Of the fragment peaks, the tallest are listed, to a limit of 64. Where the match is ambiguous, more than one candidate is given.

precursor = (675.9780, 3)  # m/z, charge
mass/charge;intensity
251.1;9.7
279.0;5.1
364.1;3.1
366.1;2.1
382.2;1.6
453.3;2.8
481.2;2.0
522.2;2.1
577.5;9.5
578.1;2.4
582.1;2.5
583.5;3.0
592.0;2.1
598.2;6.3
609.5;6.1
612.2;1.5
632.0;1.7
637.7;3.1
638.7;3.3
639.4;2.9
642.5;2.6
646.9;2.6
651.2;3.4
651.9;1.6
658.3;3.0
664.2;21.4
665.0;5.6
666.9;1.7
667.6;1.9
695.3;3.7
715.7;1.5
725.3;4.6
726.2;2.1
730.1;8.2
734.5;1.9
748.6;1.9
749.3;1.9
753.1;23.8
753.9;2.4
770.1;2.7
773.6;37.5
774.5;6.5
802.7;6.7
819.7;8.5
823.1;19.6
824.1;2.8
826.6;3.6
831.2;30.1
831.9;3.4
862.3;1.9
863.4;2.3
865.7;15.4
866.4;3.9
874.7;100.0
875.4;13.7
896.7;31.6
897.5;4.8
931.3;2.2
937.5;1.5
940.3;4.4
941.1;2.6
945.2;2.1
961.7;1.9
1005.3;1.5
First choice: DYSGVDLIEHATFDNMAK
Match confidence: near certain
Modifications: none | Elemental formula: C88H132N22O31S | Error: -1.4 ppm | Neutral mass: 2024.912 Da | Order not shown by the fragments: D1-Y2, E9-T12, D14-K18
Peak identities:
- y(5), 578.1
- y(6), 725.3
- y(12)++, 695.3
- y(13)++, 753.1
- y(14)++, 802.7
- y(15)++, 831.2
- y(16)++, 874.7
- b(2), 279.0
- b(3), 366.1
- b(5), 522.2
- b(8), 863.4
- y(16)-H2O++, 865.7
- y(16)-H2O+++, 577.5
- b(14)-H2O++, 773.6
- a(2), 251.1
- y(6) isotope, 726.2

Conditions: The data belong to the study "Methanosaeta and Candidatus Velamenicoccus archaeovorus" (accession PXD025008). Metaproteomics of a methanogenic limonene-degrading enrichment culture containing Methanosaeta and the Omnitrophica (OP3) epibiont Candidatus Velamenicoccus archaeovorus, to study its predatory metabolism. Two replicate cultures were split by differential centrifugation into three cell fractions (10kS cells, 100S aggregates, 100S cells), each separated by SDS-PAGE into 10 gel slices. Sample details: run type: fraction series; organism: Methanosaeta and Candidatus Velamenicoccus archaeovorus (enrichment culture); material: cells; medium: methanogenic medium with limonene as carbon source; fraction: gel slice 10. enzyme=trypsin. The instrument was LTQ Orbitrap Velos, and the fragmentation method was CID. Fragment m/z values are accurate only to about 0.5.